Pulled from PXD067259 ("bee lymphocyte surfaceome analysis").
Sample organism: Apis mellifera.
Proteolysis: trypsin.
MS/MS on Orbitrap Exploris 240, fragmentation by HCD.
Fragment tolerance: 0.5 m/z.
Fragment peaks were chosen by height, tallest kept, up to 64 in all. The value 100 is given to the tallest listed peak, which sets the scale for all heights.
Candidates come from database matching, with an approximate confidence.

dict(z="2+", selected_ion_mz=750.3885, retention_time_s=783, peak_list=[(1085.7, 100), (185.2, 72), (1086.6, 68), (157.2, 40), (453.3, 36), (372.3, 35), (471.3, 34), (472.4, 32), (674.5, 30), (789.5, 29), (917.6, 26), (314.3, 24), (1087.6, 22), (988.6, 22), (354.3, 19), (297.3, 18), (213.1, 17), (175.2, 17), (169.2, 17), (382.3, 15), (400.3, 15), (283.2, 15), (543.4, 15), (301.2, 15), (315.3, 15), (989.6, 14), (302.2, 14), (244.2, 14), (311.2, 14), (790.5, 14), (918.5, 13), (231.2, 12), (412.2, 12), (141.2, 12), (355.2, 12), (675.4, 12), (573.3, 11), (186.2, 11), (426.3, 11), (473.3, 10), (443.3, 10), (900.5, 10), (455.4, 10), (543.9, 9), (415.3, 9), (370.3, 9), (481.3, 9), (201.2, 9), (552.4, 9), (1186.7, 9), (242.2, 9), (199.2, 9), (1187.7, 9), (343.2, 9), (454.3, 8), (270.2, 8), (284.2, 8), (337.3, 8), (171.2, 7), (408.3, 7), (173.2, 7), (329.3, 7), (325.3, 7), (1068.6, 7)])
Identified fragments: y1 = 175.2, y5 = 573.3, y6 = 674.5, y7 = 789.5, y8 = 917.6, y9 = 988.6, y10 = 1085.7, y10^2+ = 543.4, y11 = 1186.7, b2 = 185.2, b3 = 314.3, b4 = 415.3, y4-NH3 = 455.4, y8-NH3 = 900.5, y10-NH3 = 1068.6, a2 = 157.2, y6 13C = 675.4, y7 13C = 790.5, y8 13C = 918.5, y9 13C = 989.6, y10 13C = 1086.6
Putative peptide: LAETPAQDTTPVTR, confident
Error: -0.2 ppm; Bonds covered: 9 of 13; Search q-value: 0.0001; Order not shown by the fragments: L1-A2, T10-T13